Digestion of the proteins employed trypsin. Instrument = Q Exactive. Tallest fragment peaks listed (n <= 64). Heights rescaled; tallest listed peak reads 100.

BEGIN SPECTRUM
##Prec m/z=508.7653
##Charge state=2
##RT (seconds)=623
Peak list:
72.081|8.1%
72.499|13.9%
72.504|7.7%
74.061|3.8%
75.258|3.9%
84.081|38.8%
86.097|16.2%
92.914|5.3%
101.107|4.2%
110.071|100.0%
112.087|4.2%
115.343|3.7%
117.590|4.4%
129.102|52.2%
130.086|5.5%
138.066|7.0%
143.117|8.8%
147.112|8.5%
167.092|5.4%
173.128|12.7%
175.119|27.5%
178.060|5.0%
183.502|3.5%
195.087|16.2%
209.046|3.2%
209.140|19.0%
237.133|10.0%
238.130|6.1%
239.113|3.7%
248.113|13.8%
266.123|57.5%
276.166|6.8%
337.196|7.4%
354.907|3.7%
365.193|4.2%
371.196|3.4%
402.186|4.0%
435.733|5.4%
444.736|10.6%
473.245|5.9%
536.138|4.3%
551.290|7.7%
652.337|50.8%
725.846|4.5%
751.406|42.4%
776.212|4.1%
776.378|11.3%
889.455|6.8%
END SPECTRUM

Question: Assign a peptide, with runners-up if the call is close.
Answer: AGHVTYNVR
Posterior probability: 99%
Could also be: n/a

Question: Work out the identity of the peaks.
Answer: immonium V (72.08); immonium T (74.06); immonium H (110.07); immonium R-NH3 (112.09); internal GH-CO (167.09); y1 (175.12); internal GH (195.09); internal HV-CO (209.14); internal HV (237.13); a3 (238.13); b3-H2O (248.11); b3 (266.12); a4 (337.20); b4 (365.19); y7-H2O 2+ (435.73); y7 2+ (444.74); y8 2+ (473.25); y4 (551.29); y5 (652.34); y6 (751.41)

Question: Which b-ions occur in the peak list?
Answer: b3 and b4.